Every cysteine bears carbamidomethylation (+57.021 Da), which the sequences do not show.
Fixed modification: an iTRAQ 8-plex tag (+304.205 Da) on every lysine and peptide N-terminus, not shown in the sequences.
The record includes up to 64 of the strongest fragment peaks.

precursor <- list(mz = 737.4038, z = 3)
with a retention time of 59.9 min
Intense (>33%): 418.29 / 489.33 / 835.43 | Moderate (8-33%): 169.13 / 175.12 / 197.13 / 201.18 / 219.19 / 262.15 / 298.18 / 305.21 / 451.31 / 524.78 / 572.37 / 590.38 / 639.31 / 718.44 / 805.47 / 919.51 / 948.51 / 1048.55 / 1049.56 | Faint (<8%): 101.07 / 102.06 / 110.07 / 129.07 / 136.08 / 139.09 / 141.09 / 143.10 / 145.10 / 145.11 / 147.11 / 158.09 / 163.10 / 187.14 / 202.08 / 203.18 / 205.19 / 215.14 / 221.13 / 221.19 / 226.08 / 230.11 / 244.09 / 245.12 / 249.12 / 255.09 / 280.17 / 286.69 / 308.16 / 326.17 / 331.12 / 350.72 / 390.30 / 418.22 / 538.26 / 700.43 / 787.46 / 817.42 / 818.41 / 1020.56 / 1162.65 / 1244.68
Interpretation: LATQSNEITIPVTFESR
Reliability: 99%
Formula: C90[13C]7H160N25[15N]O32 | Monoisotopic mass: 2209.1897 Da | Precursor error: -0.1 ppm | Matched intensity: 78% | Bond coverage: 14 of 16 | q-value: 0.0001
Fragment matches: 835.43 [y7], 418.29 [b1], 489.33 [b2], 1049.56 [y9], 169.13 [int(PV-CO)], 1048.55 [b7], 262.15 [y2], 639.31 [y5], 197.13 [int(PV)], 718.44 [b4], 175.12 [y1], 919.51 [b6], 590.38 [b3], 572.37 [b3-H2O], 298.18 [int(PVT)], 948.51 [y8], 805.47 [b5], 244.09 [int(NE)], 1244.68 [b9-H2O], 818.41 [y7-NH3], 102.06 [E immonium], 787.46 [b5-H2O], 215.14 [int(IT)], 187.14 [int(IT-CO)], 202.08 [int(SN)], 226.08 [int(NE-H2O)], 700.43 [b4-H2O], 101.07 [Q immonium], 331.12 [int(SNE)], 249.12 [int(TF)], 390.30 [a1], 1162.65 [y10], 158.09 [y1-NH3], 280.17 [int(PVT-H2O)], 245.12 [y2-NH3], 221.13 [int(TF-CO)], 538.26 [y4], 418.22 [y7 2+], 817.42 [y7-H2O], 230.11 [int(TQ)], 1020.56 [a7]

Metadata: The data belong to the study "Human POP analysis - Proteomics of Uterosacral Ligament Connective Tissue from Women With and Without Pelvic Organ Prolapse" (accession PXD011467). The sample was sourced from Homo sapiens. Protease: trypsin. The instrument used was Q Exactive.